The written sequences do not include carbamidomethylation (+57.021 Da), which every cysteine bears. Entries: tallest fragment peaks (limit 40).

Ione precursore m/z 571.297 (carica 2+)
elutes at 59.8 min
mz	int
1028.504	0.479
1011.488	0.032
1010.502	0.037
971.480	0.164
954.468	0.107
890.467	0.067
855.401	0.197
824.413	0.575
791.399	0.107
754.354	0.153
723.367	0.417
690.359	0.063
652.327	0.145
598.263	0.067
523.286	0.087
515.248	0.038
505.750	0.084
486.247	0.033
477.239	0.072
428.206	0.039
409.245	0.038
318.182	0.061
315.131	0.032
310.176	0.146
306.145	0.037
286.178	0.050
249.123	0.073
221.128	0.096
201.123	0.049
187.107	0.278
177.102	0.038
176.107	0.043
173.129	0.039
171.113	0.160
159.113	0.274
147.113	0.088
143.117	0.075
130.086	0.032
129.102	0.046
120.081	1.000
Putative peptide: LGFTAENVYK
Confidence: 99%
Molecular formula: C53H80N12O16 | Monoisotopic mass: 1140.5815 Da | Cleavages seen: 9 of 9 | Observed mass: 1140.579 Da
Identified fragments: {"147.113": "y1+ +K", "310.176": "y2+ +Y", "409.245": "y3+ +V", "523.286": "y4+ +N", "652.327": "y5+ +E", "723.367": "y6+ +A", "824.413": "y7+ +T", "971.480": "y8+ +F", "486.247": "y8++", "1028.504": "y9+ +G", "171.113": "b2+ +LG", "318.182": "b3+ +F", "129.102": "y1-H2O+", "130.086": "y1-NH3+", "477.239": "y8-H2O++", "1010.502": "y9-H2O+", "505.750": "y9-H2O++", "143.117": "a2+", "221.128": "internal FT-CO", "249.123": "internal FT", "306.145": "internal GFT", "315.131": "internal AEN", "120.081": "immonium F"}
Apparently also in the isolation window: SVVTGVEM[+15.9949]FR (2+), giving b2+ 187.107, b3+ 286.178, y4+ 598.263, y6+ 754.354, y7+ 855.401, y8+ 954.468

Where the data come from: Proteins were cut into peptides with trypsin. The measurements used Orbitrap Exploris 480 as the mass spectrometer and HCD for fragmentation.